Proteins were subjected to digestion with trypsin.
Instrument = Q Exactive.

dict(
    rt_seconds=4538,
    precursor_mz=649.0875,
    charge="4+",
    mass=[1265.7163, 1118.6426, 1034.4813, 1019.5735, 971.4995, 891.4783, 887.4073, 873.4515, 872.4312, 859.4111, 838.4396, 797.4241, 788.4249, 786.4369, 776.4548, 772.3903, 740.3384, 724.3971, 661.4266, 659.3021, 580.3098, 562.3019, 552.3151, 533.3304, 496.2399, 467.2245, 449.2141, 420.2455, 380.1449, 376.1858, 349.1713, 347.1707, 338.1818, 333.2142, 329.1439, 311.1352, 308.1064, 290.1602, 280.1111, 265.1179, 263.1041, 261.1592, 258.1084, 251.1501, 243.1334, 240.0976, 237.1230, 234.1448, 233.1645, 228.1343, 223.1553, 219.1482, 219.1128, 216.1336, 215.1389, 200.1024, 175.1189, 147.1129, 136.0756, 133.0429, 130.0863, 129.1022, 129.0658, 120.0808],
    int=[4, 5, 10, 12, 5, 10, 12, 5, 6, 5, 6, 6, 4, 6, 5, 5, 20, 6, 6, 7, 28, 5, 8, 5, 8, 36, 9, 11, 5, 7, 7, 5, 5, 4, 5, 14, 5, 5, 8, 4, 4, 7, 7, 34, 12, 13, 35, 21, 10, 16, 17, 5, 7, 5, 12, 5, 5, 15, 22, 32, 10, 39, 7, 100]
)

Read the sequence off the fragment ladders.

The uncharged mass of the precursor at m/z 649.0875 (4+) is 2592.321 Da.

The y ladder begins at 19.018 (water plus a proton) and is read from the C-terminus:
y1 147.1129: +128.0951 = K
y2 234.1448: +87.0319 = S
y3 333.2142: +99.0694 = V
y4 420.2455: +87.0313 = S
y5 533.3304: +113.0849 = L/I
y6 661.4266: +128.0962 = K
y7 776.4548: +115.0282 = D
y8 891.4783: +115.0235 = D
y9 1019.5735: +128.0952 = K
y10 1118.6426: +99.0691 = V
y11 1265.7163: +147.0737 = F
Step from the last y ion to MH+: 1327.61 = a stretch that the mass alone does not identify

For the b series, read from the N-terminus and start from a proton (1.007):
b2 251.1501: +250.1428 = tentatively H + L/I, order unknown
b3 338.1818: +87.0317 = S
b4 467.2245: +129.0427 = E
b5 580.3098: +113.0853 = L/I
b6 740.3384: +160.0286 = C(+57.02)
b7 887.4073: +147.0689 = F

Between the cleavages of b 887.4073 and y 1265.7163, by the precursor mass: 441.21 = a stretch that the mass alone does not identify

Combined: {250.1428}SELC(cam)F{441.21}FVKDDKLSVSK. These steps give only the mass of each gap. L stands for leucine or isoleucine, which have the same mass.

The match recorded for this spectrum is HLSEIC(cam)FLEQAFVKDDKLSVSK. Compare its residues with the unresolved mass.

The gap of 250.1428 is HL, calculated 250.143.
The gap of 441.21 is LEQA, calculated 441.222.
Calculated mass 2592.326 Da; observed 2592.321 Da.

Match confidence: very high, 99%
Ion assignments:
immonium F 120.0808
y1-H2O 129.1022
y1-NH3 130.0863
immonium C(cam) 133.0429
y1 147.1129
int(QA) 200.1024
int(EI-CO) 215.1389
y2-H2O 216.1336
int(AF) 219.1128
a2 223.1553
int(FL-CO) 233.1645
y2 234.1448
int(EQ-H2O) 240.0976
int(EI) 243.1334
b2 251.1501
int(EQ) 258.1084
int(FL) 261.1592
int(C(cam)F-CO) 280.1111
int(C(cam)F) 308.1064
int(EQA-H2O) 311.1352
int(EQA) 329.1439
y3 333.2142
b3 338.1818
int(QAF) 347.1707
y4 420.2455
b4-H2O 449.2141
b4 467.2245
y5 533.3304
a5 552.3151
b5-H2O 562.3019
b5 580.3098
y6 661.4266
y13-NH3^2+ 724.3971
b6 740.3384
y7 776.4548
y14-H2O^2+ 788.4249
y14^2+ 797.4241
a7 859.4111
b7 887.4073
y8 891.4783
y9 1019.5735
y10 1118.6426
y11 1265.7163